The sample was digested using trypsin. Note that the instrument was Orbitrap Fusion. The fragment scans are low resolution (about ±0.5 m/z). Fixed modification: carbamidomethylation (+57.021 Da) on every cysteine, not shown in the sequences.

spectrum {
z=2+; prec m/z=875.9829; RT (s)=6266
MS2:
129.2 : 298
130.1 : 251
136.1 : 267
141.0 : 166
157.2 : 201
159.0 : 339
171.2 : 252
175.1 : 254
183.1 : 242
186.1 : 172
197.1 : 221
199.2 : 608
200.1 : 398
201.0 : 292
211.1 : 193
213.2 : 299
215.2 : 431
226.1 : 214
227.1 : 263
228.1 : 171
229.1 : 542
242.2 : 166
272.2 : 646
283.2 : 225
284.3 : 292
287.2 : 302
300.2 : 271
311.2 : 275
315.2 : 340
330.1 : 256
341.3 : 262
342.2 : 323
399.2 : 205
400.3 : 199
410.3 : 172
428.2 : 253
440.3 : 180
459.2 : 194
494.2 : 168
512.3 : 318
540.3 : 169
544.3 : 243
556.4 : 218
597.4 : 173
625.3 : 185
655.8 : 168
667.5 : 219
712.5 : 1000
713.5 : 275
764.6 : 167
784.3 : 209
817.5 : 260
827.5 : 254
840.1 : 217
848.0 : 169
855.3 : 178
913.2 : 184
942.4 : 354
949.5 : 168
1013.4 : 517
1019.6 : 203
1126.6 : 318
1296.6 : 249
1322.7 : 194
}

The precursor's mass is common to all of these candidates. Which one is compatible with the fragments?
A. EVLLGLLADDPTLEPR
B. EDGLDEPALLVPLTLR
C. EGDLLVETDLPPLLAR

A, peptide EVLLGLLADDPTLEPR.

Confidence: almost certain, 99%
Matched peaks: 157.2 = y1-H2O+, 175.1 = y1+, 211.1 = b2-H2O+, 229.1 = b2+, 272.2 = y2+, 342.2 = b3+, 512.3 = b5+, 597.4 = y5-H2O+ or a6+, 625.3 = b6+, 712.5 = y6+, 713.5 = y6+ isotope, 827.5 = y7+, 942.4 = y8+, 1013.4 = y9+, 1126.6 = y10+, 1296.6 = y12+